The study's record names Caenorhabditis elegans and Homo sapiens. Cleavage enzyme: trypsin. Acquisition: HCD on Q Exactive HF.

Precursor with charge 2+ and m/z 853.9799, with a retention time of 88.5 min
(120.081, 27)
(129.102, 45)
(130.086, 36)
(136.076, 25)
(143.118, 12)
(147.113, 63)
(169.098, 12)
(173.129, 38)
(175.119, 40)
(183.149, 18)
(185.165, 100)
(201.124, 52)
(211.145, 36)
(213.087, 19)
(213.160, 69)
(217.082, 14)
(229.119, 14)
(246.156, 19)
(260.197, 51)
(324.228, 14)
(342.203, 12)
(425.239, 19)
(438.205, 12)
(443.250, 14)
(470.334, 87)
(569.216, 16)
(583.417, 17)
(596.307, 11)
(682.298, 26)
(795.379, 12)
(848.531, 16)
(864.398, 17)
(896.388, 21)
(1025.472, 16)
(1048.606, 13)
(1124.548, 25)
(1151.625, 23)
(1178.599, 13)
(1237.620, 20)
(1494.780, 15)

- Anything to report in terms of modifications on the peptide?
  Nope.

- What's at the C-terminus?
  Lysine, written K.

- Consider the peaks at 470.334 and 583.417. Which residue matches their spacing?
  Between the peaks lies a gap of 113.083, matching leucine or isoleucine (L/I), for which the residue mass is 113.084.

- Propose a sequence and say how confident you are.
  LVETLCAEHQIPLIK (prob. 99%)

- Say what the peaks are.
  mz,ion
129.102,y1-H2O
130.086,y1-NH3
147.113,y1
183.149,internal-IP-CO
185.165,a2
201.124,internal-VE-CO
211.145,internal-IP
213.160,b2
229.119,internal-VE
260.197,y2
324.228,internal-IPL
342.203,b3
425.239,b4-H2O
443.250,b4
470.334,y4
583.417,y5
848.531,y7
1048.606,y9
1124.548,b10
1151.625,y10
1237.620,b11

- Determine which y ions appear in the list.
  y1, y2, y4, y5, y7, y9 and y10.

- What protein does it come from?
  Small ribosomal subunit protein eS12 (rps-12, P49196, Caenorhabditis elegans), residues 72 to 86.